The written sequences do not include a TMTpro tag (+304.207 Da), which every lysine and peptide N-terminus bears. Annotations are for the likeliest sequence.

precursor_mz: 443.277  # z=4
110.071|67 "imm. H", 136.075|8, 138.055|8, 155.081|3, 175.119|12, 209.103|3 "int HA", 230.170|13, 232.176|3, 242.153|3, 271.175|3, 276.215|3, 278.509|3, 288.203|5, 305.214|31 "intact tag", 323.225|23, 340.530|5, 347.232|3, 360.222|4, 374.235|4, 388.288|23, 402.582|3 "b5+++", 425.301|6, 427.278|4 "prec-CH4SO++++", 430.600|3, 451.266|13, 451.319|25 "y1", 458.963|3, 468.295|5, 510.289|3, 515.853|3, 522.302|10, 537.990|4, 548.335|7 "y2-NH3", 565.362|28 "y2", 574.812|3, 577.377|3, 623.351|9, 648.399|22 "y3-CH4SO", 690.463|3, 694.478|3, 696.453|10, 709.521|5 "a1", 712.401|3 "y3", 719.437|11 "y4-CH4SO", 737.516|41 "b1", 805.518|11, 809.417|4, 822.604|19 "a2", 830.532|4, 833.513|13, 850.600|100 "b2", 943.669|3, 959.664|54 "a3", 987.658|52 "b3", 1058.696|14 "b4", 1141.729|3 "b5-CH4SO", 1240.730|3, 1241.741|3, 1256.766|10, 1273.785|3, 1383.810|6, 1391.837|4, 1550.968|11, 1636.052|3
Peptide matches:
- KLHAM[+15.9949]NK (0.99)
PTMs: oxidation on M5; Monoisotopic mass: 1769.0803 Da; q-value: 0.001; Protein match: Kinesin-like protein KIF21A (Kif21a, Q9QXL2); Position in protein: 726-732; Protein's organism: Mus musculus; Neutral mass: 1769.079 Da

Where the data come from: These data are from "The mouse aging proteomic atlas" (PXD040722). Source organism: Mus musculus. Sample details: strain: C57BL/6J; genotype: wild type; mixed in run: ages 6, 15, 24 and 30 months. Proteins were digested with trypsin. Mass spectrometer: Orbitrap Fusion Lumos.